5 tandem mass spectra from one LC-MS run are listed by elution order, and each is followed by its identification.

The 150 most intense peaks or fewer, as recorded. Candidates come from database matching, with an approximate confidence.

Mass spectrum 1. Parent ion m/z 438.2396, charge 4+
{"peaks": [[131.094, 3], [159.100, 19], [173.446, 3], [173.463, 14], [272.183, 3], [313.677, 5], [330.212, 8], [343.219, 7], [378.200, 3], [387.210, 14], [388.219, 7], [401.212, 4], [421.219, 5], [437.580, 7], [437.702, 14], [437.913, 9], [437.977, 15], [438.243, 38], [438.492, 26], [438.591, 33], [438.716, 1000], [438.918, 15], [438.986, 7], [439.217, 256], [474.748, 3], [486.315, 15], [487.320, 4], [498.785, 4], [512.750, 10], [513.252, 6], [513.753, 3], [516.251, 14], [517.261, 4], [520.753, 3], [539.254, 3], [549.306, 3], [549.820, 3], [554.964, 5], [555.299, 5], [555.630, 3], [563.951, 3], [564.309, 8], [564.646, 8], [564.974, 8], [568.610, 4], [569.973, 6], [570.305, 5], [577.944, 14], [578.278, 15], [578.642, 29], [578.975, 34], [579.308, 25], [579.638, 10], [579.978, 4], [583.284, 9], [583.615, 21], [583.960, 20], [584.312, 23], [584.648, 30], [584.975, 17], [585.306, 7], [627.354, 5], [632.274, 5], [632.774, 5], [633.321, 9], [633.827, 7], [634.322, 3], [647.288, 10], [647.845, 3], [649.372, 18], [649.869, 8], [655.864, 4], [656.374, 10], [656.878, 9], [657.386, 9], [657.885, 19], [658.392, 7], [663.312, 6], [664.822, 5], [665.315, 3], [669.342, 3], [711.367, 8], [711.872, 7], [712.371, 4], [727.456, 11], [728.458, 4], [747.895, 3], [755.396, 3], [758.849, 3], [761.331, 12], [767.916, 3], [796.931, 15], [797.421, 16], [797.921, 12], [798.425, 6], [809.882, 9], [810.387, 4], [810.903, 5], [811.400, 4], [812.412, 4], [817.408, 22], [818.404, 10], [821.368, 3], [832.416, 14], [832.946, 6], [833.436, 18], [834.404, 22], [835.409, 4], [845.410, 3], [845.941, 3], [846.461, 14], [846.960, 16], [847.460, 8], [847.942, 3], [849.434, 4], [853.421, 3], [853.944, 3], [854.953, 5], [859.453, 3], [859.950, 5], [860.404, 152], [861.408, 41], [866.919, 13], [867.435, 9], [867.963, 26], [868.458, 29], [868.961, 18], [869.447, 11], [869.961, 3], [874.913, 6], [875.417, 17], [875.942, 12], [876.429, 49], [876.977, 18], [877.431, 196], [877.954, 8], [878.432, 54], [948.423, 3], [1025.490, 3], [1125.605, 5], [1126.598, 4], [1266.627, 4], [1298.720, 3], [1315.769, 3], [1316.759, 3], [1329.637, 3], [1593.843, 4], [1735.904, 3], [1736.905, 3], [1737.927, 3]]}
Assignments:
z1: 159.100
c5: 486.315
c16++: 796.931
c8: 727.456
z9++: 512.750
z12++: 633.321
c4: 330.212
z13++: 711.367
z12++ isotope: 633.827
z13++ isotope: 711.872
z9++ isotope: 513.252
c12: 1125.605
z5++: 313.677
z16+++ isotope: 555.299
z5+H: 627.354
z16+++: 554.964
c5 isotope: 487.320
z13++ 2nd isotope: 712.371
c11++: 498.785
z7: 812.412
c8 isotope: 728.458
z6: 755.396
z16+++ 2nd isotope: 555.630
c14++: 669.342
z6++: 378.200
z9++ 2nd isotope: 513.753
z14++: 767.916
Proposed peptide: AAGLRLAGDPGEDPRVR
Probability correct: 99%
Protein's organism: Mus musculus

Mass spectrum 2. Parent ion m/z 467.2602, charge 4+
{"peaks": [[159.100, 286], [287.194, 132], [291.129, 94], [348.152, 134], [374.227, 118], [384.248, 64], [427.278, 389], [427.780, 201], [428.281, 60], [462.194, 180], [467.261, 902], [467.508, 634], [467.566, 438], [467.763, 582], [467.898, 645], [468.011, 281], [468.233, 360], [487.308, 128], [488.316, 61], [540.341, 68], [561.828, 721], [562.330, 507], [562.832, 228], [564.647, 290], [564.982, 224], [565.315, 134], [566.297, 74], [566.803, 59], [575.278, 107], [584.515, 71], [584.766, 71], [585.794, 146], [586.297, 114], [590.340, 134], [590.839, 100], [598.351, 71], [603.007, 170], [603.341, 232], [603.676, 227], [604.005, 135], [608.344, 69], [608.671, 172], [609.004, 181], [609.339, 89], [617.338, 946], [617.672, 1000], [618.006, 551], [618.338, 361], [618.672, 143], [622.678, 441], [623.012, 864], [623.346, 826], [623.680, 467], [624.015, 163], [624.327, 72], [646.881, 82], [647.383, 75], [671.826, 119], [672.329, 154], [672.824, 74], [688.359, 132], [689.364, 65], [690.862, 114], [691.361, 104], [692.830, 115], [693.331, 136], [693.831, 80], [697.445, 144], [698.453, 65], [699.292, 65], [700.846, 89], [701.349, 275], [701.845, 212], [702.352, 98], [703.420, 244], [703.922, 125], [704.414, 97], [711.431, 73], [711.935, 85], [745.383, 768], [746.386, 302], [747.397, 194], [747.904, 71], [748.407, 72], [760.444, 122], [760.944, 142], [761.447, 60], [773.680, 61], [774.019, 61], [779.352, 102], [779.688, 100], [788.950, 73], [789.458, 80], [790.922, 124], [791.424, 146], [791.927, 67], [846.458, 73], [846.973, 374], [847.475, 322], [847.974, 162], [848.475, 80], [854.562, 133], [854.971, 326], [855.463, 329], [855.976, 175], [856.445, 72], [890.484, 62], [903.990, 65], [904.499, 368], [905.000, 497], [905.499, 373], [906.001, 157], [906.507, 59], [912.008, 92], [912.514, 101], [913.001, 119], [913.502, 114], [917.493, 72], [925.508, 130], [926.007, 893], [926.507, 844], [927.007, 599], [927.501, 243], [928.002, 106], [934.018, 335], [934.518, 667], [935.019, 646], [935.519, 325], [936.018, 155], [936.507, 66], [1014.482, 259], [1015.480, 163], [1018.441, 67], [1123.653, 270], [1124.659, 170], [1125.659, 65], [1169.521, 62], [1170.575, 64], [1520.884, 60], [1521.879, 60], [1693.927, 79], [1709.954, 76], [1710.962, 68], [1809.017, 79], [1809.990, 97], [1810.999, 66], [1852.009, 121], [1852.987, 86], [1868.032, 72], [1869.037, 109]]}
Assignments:
parent++++: 467.261
parent+++ isotope: 623.012
parent+++ 2nd isotope: 623.346
c8: 745.383
z10++: 561.828
parent++++ isotope: 467.508
parent++++ 2nd isotope: 467.763
z10++ isotope: 562.330
parent+++ 3rd isotope: 623.680
parent+++: 622.678
z7++: 427.278
c17++: 854.971
c8 isotope: 746.386
z16+++: 564.647
z1: 159.100
parent++++ 3rd isotope: 468.011
z10+H: 1123.653
c11: 1014.482
z13++: 703.420
z10++ 2nd isotope: 562.832
z16+++ isotope: 564.982
z7++ isotope: 427.780
c5: 462.194
z10+H isotope: 1124.659
c11 isotope: 1015.480
c12++: 585.794
c16++ isotope: 791.424
z6: 697.445
z14++ isotope: 760.944
c4: 348.152
z16+++ 2nd isotope: 565.315
z11++: 590.340
z2: 287.194
c7: 688.359
z4: 487.308
z13++ isotope: 703.922
c16++: 790.922
z14++: 760.444
z3: 374.227
c14++: 690.862
c12++ isotope: 586.297
c6: 575.278
c14++ isotope: 691.361
z11++ isotope: 590.839
c3: 291.129
z12++: 646.881
z15++ isotope: 789.458
z12++ isotope: 647.383
z16++: 846.458
z15++: 788.950
c16++ 2nd isotope: 791.927
z10+H 2nd isotope: 1125.659
c7 isotope: 689.364
z6+H: 698.453
c12: 1170.575
z4+H: 488.316
z14++ 2nd isotope: 761.447
z14+H isotope: 1521.879
z7++ 2nd isotope: 428.281
z14+H: 1520.884
Proposed peptide: ASDGNLLGDPGRIPLSKR
Probability correct: 99%
Protein's organism: Mus musculus

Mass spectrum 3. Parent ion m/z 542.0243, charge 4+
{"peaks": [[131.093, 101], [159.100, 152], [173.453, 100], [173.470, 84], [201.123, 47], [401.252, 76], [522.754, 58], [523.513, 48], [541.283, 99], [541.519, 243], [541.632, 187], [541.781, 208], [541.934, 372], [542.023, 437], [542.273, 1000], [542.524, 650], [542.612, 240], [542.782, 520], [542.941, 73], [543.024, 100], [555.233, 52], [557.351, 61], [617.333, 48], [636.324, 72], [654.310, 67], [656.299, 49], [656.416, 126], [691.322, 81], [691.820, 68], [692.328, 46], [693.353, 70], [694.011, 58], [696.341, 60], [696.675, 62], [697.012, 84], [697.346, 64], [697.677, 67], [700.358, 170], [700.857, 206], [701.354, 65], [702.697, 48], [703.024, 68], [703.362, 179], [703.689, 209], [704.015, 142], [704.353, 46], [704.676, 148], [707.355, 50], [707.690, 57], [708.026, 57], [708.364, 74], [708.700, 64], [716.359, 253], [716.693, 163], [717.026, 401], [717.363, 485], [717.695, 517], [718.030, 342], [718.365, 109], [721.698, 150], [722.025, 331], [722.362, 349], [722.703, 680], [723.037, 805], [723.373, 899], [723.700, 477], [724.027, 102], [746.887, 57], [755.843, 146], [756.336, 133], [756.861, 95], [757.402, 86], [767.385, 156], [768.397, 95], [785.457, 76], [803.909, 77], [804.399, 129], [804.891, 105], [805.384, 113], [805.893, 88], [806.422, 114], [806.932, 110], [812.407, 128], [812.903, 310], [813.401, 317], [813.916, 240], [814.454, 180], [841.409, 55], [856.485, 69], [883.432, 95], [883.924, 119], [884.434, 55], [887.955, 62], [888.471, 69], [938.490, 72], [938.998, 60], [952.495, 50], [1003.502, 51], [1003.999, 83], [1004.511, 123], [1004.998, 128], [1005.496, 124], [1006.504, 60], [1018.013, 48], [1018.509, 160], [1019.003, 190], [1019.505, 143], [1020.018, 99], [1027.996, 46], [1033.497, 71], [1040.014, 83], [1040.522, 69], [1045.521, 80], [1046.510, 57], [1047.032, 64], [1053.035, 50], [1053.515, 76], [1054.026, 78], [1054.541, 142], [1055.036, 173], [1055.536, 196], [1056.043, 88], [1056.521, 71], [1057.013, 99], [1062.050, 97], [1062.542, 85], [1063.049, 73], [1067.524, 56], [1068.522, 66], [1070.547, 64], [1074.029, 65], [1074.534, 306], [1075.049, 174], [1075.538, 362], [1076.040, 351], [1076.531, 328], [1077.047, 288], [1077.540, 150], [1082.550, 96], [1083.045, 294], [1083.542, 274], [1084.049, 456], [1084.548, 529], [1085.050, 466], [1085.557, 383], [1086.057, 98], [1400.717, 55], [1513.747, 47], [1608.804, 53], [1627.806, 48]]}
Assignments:
parent++++ isotope: 542.273
parent+++ 3rd isotope: 723.373
parent+++ 2nd isotope: 723.037
parent+++ isotope: 722.703
parent++++ 2nd isotope: 542.524
parent++ 3rd isotope: 1084.548
parent++ 2nd isotope: 1084.049
parent++++: 542.023
parent+++: 722.362
parent++: 1083.045
parent++ isotope: 1083.542
c13++ isotope: 700.857
c18++ isotope: 1019.003
c13++: 700.358
c18++: 1018.509
z6: 767.385
c2-H: 159.100
z12++: 755.843
c18++ 2nd isotope: 1019.505
c7: 656.416
c15++: 806.422
z13++: 805.384
z1: 131.093
z14++: 883.432
z6+H: 768.397
z17++: 1003.999
z11++: 691.322
c5: 401.252
c8: 785.457
c17++: 938.490
c12++: 636.324
z18+++: 693.353
c9: 856.485
z11++ isotope: 691.820
z5: 654.310
c13++ 2nd isotope: 701.354
c16++: 887.955
c6: 557.351
c17++ isotope: 938.998
z4: 555.233
z11++ 2nd isotope: 692.328
Proposed peptide: AAALGRVEADHYQLVYTC[Carbamidomethyl]K
Probability correct: 99%
Protein's organism: Mus musculus

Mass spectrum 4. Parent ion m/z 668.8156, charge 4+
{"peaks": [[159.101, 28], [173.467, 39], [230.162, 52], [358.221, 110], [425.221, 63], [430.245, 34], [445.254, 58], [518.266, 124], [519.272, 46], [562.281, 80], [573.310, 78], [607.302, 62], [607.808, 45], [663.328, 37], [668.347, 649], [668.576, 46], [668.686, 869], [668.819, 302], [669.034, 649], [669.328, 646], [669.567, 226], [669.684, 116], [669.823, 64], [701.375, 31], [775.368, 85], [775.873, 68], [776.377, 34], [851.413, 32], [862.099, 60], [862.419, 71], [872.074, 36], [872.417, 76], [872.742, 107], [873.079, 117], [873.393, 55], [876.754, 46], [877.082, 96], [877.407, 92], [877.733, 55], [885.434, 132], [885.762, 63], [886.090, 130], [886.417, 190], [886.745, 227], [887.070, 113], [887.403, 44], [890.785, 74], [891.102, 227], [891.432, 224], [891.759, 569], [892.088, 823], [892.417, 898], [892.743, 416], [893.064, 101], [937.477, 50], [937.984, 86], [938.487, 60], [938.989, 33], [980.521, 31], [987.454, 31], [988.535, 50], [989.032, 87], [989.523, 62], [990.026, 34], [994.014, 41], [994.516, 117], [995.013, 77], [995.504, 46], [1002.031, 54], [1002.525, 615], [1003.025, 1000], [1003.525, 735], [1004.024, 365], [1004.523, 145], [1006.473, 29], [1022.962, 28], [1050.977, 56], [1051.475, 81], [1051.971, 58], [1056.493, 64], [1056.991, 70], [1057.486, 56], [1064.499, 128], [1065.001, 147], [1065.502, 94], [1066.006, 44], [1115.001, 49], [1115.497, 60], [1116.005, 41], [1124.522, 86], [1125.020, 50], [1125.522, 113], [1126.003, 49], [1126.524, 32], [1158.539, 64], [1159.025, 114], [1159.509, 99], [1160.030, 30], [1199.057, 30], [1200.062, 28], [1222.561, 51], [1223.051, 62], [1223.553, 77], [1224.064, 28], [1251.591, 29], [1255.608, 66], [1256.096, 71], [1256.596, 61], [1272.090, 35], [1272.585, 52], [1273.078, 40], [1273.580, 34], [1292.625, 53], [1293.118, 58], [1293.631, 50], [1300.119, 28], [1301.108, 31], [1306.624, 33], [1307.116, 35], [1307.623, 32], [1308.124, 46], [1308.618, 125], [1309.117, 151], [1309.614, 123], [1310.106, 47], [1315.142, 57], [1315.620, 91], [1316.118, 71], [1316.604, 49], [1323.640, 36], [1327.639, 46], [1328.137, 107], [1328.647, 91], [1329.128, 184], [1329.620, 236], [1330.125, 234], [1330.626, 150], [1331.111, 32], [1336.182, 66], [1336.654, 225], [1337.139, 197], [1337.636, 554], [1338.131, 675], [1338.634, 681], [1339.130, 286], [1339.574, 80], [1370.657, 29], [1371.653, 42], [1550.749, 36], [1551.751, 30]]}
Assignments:
parent++++: 668.819
c9 isotope: 1125.522
z3: 358.221
c9: 1124.522
z14++: 775.368
c18++ isotope: 1051.475
c4: 562.281
z5: 573.310
z19++ isotope: 1056.991
z14++ isotope: 775.873
c20++: 1158.539
z19++: 1056.493
c3: 425.221
c19++ isotope: 1115.497
z4: 445.254
c18++ 2nd isotope: 1051.971
z19++ 2nd isotope: 1057.486
c18++: 1050.977
z2: 230.162
c21++: 1222.561
c19++: 1115.001
c11 isotope: 1371.653
c19++ 2nd isotope: 1116.005
c5: 663.328
z14+H: 1550.749
z14++ 2nd isotope: 776.377
c7: 851.413
c9 2nd isotope: 1126.524
z7: 701.375
z14+H isotope: 1551.751
c11: 1370.657
Proposed peptide: M[Oxidation]LFHTTSLC[Carbamidomethyl]FVC[Carbamidomethyl]SHFAAGQSQVK
Probability correct: 99%
Protein's organism: Mus musculus

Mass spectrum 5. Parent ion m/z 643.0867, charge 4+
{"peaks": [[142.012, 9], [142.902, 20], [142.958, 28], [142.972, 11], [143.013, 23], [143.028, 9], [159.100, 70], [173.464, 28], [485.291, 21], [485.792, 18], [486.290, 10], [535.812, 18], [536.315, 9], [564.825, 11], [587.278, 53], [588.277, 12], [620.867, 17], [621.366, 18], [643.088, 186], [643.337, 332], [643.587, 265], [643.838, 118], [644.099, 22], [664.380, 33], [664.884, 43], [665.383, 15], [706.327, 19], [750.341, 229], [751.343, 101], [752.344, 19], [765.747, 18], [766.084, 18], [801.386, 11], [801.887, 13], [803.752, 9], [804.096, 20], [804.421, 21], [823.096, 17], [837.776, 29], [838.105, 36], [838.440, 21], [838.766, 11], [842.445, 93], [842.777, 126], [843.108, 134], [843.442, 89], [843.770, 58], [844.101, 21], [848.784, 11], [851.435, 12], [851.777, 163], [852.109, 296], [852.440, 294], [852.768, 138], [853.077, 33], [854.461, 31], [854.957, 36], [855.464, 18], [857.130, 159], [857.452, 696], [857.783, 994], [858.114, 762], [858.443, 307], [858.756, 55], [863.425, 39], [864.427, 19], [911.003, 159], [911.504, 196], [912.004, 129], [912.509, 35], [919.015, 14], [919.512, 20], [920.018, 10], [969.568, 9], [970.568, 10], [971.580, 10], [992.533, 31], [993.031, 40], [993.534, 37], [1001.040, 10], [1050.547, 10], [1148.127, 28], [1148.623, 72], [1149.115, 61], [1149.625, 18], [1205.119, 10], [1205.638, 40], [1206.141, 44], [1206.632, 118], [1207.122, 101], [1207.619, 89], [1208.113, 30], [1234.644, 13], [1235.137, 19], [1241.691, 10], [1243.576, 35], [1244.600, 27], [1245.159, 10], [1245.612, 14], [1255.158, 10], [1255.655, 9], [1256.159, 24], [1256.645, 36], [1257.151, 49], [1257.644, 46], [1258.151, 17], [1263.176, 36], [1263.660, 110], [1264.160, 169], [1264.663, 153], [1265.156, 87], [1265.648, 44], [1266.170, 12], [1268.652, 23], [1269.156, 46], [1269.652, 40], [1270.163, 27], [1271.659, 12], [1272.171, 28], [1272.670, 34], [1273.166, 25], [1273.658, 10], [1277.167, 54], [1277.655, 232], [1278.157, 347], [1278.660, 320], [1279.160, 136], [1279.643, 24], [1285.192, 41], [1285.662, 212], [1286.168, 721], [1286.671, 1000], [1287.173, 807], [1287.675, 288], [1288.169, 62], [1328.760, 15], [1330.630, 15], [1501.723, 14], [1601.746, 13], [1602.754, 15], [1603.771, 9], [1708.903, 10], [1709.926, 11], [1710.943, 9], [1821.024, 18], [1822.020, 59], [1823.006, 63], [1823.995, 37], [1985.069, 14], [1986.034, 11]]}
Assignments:
parent++++ isotope: 643.337
parent++++ 2nd isotope: 643.587
c7: 750.341
z17++ isotope: 911.504
parent++++: 643.088
z17++: 911.003
z17++ 2nd isotope: 912.004
c23++: 1206.632
parent++++ 3rd isotope: 643.838
c7 isotope: 751.343
z1: 159.100
c6: 587.278
z13++ isotope: 664.884
z18++ isotope: 993.031
c8: 863.425
z18++ 2nd isotope: 993.534
c11: 1243.576
z17++ 3rd isotope: 912.509
z13++: 664.380
z18++: 992.533
z9++: 485.291
c7 2nd isotope: 752.344
c8 isotope: 864.427
z10++: 535.812
z12++ isotope: 621.366
z17: 1821.024
z9++ isotope: 485.792
z12++: 620.867
c12: 1330.630
z13++ 2nd isotope: 665.383
z13+H: 1328.760
z18+H: 1985.069
c15++ isotope: 801.887
c6 isotope: 588.277
c15++: 801.386
z22++: 1205.119
z9 isotope: 970.568
z9++ 2nd isotope: 486.290
z9: 969.568
z10++ isotope: 536.315
Proposed peptide: SGDNPVYIWGHSLGTGVATNLVRR
Probability correct: 99%
Protein's organism: Mus musculus

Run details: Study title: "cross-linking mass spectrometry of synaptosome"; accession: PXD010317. The sample was sourced from Mus musculus. The protease here was trypsin. The fragmentation method was ETD, and the measurements were made on LTQ Orbitrap Elite.